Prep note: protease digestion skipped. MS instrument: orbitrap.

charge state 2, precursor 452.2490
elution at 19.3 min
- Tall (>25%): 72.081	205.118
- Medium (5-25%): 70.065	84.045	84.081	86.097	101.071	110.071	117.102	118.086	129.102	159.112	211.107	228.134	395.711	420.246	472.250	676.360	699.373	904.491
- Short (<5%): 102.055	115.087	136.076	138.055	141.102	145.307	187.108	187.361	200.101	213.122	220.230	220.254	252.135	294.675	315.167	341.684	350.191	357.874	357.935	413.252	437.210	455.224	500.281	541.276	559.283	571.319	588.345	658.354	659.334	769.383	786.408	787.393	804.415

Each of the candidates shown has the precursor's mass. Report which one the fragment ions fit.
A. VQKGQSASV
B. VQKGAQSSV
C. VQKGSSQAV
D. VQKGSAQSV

VQKGSAQSV, listed as D.

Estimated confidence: 0.99
Assigned peaks: 118.086 y1 +V, 205.118 y2 +S, 676.360 y7, 804.415 y8 +Q, 228.134 b2 +VQ, 413.252 b4 +KG, 500.281 b5 +S, 571.319 b6 +A, 699.373 b7 +Q, 350.191 b7²⁺, 786.408 b8 +S, 187.108 y2-H2O, 315.167 y3-H2O, 658.354 y7-H2O, 659.334 y7-NH3, 787.393 y8-NH3, 211.107 b2-NH3, 769.383 b8-NH3, 200.101 int. AQ, 72.081 imm V, 84.045 imm Q-NH3, 84.081 imm K-NH3, 101.071 imm Q